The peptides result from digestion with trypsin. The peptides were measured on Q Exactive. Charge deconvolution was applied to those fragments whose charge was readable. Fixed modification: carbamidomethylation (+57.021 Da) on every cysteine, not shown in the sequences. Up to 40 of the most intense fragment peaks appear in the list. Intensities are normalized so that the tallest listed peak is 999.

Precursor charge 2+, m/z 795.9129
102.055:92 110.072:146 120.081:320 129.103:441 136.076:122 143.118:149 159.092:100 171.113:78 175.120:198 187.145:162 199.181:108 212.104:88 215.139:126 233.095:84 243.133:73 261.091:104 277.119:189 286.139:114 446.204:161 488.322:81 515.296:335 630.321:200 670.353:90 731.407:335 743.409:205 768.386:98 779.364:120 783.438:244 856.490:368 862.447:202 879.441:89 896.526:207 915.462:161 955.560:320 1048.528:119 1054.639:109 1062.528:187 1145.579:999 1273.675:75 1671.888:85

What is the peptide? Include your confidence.
EMFEVVLIDSPVGR (prob. 0.99)

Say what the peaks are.
102.055 -> a1; 120.081 -> immonium F; 175.120 -> y1; 233.095 -> a2; 261.091 -> b2; 515.296 -> y5; 630.321 -> y6; 743.409 -> y7; 856.490 -> y8; 955.560 -> y9; 1054.639 -> y10